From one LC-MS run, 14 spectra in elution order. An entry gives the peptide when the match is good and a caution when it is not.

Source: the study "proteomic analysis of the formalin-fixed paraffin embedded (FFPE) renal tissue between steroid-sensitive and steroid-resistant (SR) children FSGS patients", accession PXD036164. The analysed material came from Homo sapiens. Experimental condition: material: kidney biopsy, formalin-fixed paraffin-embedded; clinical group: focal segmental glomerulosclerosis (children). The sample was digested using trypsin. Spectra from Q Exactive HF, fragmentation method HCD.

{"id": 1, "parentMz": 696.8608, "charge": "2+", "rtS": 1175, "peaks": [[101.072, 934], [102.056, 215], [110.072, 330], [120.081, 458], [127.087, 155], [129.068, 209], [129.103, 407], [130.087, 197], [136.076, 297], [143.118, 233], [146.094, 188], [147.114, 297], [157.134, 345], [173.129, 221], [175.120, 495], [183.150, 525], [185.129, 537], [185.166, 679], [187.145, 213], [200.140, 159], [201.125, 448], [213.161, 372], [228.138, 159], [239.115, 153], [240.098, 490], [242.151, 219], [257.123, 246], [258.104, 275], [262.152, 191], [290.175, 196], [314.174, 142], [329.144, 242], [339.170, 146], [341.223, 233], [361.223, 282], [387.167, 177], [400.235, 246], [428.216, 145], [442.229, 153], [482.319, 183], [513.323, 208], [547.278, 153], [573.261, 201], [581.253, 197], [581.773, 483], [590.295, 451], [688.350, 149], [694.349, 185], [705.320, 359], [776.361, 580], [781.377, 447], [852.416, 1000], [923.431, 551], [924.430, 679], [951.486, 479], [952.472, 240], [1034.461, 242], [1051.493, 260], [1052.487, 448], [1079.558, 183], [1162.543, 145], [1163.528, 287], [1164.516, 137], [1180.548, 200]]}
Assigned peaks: immonium Q 101.072, immonium E 102.056, immonium F 120.081, y1-18 129.103, y1-17 130.087, y1 147.114, a2 157.134, b2 185.129, y2 290.175, b3 314.174, internal AEQV 428.216, b4 442.229, y4 547.278, precursor-17^2 688.350, y5 694.349, y6 781.377, y7 852.416, y8 951.486, y9 1079.558
First choice: IAEQVASFQEE(+14.02)K
Conf.: 0.85
Mods: methylation on E11; Calculated mass: 1391.6933 Da; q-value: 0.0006; Organism: Homo sapiens

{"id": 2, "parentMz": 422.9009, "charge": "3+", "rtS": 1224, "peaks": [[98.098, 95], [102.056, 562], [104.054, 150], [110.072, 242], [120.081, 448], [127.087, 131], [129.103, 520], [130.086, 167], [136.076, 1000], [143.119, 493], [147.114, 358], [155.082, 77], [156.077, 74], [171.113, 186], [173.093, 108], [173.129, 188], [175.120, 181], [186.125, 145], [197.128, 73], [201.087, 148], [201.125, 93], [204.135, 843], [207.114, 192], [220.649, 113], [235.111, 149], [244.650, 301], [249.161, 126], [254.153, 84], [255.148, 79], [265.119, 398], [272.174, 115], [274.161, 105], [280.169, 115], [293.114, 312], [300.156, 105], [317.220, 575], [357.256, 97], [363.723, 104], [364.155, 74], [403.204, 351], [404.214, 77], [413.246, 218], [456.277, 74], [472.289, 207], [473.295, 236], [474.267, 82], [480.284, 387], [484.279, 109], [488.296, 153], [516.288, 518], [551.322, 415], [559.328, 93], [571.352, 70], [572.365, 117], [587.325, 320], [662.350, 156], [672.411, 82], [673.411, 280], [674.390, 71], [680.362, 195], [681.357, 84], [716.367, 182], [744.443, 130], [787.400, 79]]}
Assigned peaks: immonium E 102.056, immonium M 104.054, y1-18 129.103, y1-17 130.086, immonium Y 136.076, internal LG-28 143.119, y1 147.114, internal LG 171.113, internal AE-28 173.093, y2-18 186.125, internal AE 201.087, y2 204.135, internal AY-28 207.114, internal AY 235.111, b2 274.161, y3 317.220, internal EAY 364.155, b3 403.204, y4 480.284, a4 488.296, b4 516.288, y5 551.322, a5 559.328, b5 587.325, y6-18 662.350, y6 680.362, b6 716.367, b7 787.400
First choice: MK(+14.02)EIAEAYLGK
Conf.: 0.80

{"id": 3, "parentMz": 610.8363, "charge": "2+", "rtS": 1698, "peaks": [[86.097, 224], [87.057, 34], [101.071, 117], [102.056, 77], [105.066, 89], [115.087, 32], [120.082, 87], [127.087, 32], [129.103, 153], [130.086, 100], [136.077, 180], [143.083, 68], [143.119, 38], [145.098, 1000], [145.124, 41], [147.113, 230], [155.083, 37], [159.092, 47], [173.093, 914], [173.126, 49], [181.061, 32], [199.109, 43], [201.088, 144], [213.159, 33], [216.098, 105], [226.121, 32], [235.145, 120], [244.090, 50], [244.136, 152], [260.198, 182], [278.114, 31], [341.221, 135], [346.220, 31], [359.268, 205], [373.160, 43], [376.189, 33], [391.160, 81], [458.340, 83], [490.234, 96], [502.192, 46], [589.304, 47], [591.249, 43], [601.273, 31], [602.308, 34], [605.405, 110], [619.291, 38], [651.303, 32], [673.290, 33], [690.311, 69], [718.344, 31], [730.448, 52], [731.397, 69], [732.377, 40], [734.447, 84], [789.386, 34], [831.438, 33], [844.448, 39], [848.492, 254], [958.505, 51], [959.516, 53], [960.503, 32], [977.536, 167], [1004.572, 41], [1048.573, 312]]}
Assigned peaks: -
First choice: no peptide assigned

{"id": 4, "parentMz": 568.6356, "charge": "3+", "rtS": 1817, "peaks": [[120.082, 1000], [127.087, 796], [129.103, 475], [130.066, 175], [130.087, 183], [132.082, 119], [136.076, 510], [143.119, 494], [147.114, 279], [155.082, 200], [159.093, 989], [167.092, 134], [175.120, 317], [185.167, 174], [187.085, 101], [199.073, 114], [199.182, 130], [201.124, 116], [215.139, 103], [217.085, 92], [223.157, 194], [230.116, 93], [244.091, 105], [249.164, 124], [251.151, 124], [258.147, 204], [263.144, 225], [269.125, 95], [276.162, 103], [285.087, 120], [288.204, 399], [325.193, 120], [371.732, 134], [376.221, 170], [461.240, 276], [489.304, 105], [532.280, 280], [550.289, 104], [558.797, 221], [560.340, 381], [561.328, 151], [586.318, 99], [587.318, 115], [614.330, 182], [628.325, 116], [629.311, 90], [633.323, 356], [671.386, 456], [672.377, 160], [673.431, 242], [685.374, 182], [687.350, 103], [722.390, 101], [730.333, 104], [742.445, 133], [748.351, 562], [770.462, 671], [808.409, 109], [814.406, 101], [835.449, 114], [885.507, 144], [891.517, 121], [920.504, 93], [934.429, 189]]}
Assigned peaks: immonium F 120.082, a2 127.087, y1-18 129.103, y2-17^2 130.066, y1-17 130.087, y1 147.114, b2 155.082, immonium W 159.093, internal DT-18 199.073, internal DT 217.085, internal TAG 230.116, y2-18 258.147, y4 461.240, y5 532.280, y6 633.323, b6 671.386, y7-18 730.333, y7 748.351, b7 770.462, y8 934.429
First choice: GPIK(+14.02)FNVWDTAGQEK
Conf.: 0.85
Mods: methylation on K4; Calculated mass: 1702.8679 Da; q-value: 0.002; Organism: Homo sapiens

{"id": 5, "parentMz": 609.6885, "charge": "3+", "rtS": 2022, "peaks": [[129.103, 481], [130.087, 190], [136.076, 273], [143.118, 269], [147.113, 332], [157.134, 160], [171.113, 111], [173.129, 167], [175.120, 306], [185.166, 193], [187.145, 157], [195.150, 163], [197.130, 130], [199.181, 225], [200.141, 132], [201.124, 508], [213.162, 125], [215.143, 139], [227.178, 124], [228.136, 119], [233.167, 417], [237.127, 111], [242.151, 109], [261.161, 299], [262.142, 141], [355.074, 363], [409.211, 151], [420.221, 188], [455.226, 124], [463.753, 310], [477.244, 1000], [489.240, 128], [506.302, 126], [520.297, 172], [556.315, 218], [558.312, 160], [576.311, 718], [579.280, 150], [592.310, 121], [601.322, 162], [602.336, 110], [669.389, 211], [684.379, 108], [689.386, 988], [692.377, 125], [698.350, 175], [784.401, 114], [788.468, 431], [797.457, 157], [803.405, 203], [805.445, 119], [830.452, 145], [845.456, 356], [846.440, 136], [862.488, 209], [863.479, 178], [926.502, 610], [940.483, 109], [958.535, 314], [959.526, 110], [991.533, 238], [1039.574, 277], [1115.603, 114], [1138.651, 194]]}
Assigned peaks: y1 175.120, internal IV-28 185.166, internal K(+14.02)G 200.141, a2 201.124, internal IV 213.162, internal QI 242.151, y4 420.221, b8^2 463.753, y5 477.244, b9^2 520.297, b5 556.315, y6-18 558.312, y6 576.311, b6 669.389, y7 689.386, y8 788.468, b7 797.457, b8 926.502, b9 1039.574, b10 1138.651
First choice: LDK(+14.02)GQIQEIVLVGGSTR
Conf.: 0.65
Alternatives: LD(+14.02)KGQIQEIVLVGGSTR (confidence 0.20)
Organism: Homo sapiens

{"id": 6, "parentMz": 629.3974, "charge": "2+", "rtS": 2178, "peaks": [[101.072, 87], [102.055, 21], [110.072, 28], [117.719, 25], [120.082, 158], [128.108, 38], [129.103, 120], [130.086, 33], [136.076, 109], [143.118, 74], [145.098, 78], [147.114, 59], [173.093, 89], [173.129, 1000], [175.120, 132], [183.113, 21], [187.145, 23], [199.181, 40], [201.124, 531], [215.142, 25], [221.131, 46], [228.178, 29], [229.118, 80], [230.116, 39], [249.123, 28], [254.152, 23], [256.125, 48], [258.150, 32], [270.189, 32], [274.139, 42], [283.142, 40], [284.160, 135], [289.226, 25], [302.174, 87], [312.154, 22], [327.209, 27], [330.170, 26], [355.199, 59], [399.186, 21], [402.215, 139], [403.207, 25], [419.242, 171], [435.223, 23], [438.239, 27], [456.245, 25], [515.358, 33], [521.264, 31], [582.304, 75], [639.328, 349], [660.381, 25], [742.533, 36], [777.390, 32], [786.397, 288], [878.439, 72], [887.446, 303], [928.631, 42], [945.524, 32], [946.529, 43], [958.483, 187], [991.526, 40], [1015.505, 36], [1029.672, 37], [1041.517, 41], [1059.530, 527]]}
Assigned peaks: y1-18 129.103, y1-17 130.086, y1 147.114, a2 201.124, b2 229.118, y2 289.226, a3 302.174, b3-18 312.154, b3 330.170, b4-18 399.186, y6 742.533, y8 928.631, y9 1029.672
First choice: DLTSVNILLK(+14.02)K
Conf.: 0.45

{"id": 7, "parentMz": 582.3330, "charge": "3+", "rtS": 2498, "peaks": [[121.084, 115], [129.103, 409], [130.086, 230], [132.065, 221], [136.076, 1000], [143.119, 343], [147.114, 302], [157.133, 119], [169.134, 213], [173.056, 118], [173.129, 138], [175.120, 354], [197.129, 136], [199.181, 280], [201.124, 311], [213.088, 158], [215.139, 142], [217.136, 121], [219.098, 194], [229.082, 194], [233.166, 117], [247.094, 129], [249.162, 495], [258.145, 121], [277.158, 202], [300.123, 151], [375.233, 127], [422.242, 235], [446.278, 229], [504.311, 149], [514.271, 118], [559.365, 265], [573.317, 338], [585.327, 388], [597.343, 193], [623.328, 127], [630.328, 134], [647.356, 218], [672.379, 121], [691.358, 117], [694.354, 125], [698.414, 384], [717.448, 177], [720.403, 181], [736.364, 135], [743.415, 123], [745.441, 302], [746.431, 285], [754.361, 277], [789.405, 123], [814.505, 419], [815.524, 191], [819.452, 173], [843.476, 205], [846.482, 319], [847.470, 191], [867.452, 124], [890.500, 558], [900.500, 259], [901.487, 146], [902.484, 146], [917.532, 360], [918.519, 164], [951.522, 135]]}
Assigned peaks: y1-18 129.103, y1-17 130.086, y1 147.114, a2 157.133, y7^2 422.242, b5 585.327, y5-17 630.328, y5 647.356, b6 698.414, y6 746.431, y7 843.476, y8 900.500, b8 902.484
First choice: IAK(+14.02)EEIFGPVQQIMK
Conf.: 0.50
Alternatives: IAKE(+14.02)EIFGPVQQIMK (confidence 0.20); IAKEE(+14.02)IFGPVQQIMK (confidence 0.20)
Organism: Homo sapiens

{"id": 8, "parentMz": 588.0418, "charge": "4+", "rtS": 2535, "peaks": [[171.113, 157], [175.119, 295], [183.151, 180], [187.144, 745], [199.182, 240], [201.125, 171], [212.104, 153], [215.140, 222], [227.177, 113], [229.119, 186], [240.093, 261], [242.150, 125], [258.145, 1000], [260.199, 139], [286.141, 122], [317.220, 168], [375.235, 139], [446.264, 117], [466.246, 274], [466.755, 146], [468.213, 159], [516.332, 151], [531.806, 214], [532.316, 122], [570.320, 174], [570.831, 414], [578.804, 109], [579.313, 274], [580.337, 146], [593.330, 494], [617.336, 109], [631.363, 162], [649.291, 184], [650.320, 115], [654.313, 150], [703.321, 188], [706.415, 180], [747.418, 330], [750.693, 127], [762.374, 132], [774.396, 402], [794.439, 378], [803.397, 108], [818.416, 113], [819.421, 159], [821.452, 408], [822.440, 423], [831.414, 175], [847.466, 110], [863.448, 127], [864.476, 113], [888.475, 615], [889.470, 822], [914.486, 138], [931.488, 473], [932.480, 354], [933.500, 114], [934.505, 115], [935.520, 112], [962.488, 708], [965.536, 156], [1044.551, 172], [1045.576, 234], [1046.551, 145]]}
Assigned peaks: b2 171.113, y2-18 258.145, y7^2 466.246, y5 631.363, b16^3 654.313, y18^3 750.693, y12^2 774.396, y6 794.439, y7 931.488
First choice: VAMSHFEPNEYIHYD(+14.02)LLEK
Conf.: 0.25
Alternatives: VAMSHFEPNEYIHYDLLE(+14.02)K (confidence 0.05)

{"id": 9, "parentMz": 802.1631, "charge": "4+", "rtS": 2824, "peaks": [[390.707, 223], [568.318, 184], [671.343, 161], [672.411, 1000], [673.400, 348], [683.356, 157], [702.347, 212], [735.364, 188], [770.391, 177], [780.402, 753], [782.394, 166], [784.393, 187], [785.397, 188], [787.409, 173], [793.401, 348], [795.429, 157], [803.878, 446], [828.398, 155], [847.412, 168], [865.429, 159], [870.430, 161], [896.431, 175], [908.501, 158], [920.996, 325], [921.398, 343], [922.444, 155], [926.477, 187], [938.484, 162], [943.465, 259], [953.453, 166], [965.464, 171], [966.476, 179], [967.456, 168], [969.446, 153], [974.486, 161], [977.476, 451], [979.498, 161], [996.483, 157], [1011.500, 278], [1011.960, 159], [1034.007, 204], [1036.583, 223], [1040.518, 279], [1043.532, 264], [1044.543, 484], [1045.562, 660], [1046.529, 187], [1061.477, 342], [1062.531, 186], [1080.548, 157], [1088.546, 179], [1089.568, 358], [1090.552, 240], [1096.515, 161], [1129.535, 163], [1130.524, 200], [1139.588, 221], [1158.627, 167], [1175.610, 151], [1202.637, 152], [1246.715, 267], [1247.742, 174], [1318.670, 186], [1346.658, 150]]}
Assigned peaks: y7^2 390.707, y5 568.318, b7 671.343, y6 683.356, b8 770.391, y7 780.402, b9-18 908.501, b9 926.477, y8 943.465, y17^2 977.476, y26^3 979.498, y18^2 1034.007, b10 1040.518, b11 1139.588, y12 1346.658
First choice: LGVTANDVK(+27.99)NVIIWGNHSSTQYPDVNHAK
Conf.: 0.35

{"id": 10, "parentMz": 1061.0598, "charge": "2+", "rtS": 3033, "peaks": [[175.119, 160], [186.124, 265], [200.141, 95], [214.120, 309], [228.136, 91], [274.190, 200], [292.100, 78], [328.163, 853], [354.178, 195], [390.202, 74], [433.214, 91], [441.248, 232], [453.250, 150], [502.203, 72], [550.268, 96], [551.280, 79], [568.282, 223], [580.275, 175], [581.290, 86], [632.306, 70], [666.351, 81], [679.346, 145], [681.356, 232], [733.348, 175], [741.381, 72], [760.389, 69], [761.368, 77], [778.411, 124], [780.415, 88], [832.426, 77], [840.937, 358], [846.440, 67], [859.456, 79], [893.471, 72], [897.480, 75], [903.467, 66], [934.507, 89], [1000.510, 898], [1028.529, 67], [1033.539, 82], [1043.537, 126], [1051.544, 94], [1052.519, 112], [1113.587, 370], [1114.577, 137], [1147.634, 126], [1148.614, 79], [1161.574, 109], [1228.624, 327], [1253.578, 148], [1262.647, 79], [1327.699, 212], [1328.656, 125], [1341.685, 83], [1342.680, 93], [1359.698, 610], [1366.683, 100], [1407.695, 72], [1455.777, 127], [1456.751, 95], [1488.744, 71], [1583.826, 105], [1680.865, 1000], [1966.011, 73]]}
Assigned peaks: y1 175.119, a2 186.124, internal NL-28 200.141, b2 214.120, internal NL 228.136, y2 274.190, b3 328.163, internal PGAQ 354.178, b4 441.248, internal PGAQV 453.250, b7 666.351, y6 733.348, y16-17^2 832.426, y16^2 840.937, y7 846.440, b9 893.471, y17^2 897.480, y8 903.467, y9 1000.510, precursor-17^2 1052.519, y10 1113.587, y11 1228.624, y12 1327.699, y13 1455.777, y15 1583.826, y16 1680.865
First choice: (+57.02)-GVNLPGAQVDLPGLSEQDVR
Conf.: 0.75

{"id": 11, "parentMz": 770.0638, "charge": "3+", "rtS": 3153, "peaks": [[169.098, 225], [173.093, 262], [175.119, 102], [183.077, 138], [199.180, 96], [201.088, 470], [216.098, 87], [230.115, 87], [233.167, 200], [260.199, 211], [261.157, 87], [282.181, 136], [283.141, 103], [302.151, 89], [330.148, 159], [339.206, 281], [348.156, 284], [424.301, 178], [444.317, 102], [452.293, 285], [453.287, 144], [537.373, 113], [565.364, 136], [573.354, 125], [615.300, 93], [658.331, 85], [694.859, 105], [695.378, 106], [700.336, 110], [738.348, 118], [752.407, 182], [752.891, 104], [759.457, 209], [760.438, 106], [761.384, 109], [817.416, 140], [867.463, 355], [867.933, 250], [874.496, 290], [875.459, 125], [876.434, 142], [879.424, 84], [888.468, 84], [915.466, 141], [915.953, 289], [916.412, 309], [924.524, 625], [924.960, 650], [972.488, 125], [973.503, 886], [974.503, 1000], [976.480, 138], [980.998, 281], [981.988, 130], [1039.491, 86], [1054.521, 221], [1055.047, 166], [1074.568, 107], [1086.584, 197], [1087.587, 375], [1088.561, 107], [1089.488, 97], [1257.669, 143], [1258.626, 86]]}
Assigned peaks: -
First choice: none found

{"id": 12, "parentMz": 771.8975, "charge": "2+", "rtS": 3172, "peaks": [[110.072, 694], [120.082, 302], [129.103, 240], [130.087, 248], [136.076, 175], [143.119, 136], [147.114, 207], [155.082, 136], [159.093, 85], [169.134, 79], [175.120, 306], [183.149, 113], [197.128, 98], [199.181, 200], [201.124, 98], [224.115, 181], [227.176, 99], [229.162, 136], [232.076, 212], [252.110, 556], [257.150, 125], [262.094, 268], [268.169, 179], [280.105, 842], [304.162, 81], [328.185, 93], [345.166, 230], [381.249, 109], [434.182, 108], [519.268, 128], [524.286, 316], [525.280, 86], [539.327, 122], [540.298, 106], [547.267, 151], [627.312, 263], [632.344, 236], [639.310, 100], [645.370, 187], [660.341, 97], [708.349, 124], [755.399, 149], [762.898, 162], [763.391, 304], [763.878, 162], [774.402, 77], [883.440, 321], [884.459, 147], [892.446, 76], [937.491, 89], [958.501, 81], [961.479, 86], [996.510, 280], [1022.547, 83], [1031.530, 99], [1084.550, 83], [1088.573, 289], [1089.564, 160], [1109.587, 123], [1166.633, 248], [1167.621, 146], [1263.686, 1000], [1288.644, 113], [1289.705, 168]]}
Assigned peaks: immonium H 110.072, immonium F 120.082, internal PG 155.082, y1 175.120, internal LL-28 199.181, internal LL 227.176, a2 252.110, b2-18 262.094, internal PGL 268.169, b2 280.105, internal PGLL 381.249, b4 434.182, a5 519.268, y4 524.286, b5 547.267, y11^2 632.344, y5 639.310, b6 660.341, precursor-18^2 762.898, precursor-17^2 763.391, y7 883.440, y8 996.510, y10 1166.633, y11 1263.686
First choice: (+27.99)-NHPGLLLMDTTFR
Conf.: 0.85
Mods: formylation on the N-terminus; Calculated mass: 1541.7660 Da; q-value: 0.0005; Organism: Homo sapiens

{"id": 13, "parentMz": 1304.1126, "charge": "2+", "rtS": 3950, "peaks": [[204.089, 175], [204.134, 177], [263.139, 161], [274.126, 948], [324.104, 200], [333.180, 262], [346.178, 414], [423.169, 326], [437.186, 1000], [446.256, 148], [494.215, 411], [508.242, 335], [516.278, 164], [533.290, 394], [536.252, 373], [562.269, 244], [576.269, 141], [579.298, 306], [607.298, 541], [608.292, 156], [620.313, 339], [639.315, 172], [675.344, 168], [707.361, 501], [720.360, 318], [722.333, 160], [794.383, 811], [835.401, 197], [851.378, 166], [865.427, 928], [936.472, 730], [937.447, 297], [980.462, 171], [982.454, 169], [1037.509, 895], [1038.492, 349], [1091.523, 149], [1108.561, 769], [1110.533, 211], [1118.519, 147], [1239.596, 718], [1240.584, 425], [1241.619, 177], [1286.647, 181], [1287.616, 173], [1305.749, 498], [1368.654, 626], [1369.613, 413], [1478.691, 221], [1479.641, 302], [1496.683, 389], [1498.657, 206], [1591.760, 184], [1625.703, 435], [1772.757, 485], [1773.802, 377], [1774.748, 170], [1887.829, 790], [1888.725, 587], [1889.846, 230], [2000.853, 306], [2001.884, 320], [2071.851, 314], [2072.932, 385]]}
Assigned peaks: y1 204.134, internal YV 263.139, b2 274.126, internal C(+57.02)Y 324.104, y2 333.180, internal C(+57.02)YV 423.169, b3 437.186, y3 446.256, y4 533.290, b4 536.252, a5 579.298, b5 607.298, y5 620.313, y6 707.361, y7 794.383, b7 835.401, y8 865.427, y9 936.472, b8 982.454, y10 1037.509, y11-17 1091.523, y11 1108.561, b10 1239.596, y13 1368.654, y14-18 1478.691, y14-17 1479.641, y14 1496.683, y15 1625.703, y17 1887.829
First choice: LC(+57.02)YVALDFEQEMATAASSSSLEK(+57.02)
Conf.: 0.40
Alternatives: LC(+57.02)YVALDFEQEMATAASSSSLE(+57.02)K (confidence 0.35)

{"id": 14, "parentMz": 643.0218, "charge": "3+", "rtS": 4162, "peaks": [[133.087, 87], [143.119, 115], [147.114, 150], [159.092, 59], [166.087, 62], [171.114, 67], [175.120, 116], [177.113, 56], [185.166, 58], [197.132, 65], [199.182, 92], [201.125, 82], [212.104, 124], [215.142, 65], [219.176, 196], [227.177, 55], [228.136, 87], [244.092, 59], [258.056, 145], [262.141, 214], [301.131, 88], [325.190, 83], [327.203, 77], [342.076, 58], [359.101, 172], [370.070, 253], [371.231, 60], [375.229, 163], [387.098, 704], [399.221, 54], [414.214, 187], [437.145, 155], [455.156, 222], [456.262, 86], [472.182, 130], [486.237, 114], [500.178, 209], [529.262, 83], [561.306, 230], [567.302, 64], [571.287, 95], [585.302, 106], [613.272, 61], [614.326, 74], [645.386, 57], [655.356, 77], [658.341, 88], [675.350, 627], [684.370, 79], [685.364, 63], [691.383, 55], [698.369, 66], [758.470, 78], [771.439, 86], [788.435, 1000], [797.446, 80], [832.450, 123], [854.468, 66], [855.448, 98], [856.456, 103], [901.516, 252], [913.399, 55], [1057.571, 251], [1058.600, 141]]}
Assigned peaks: -
First choice: none found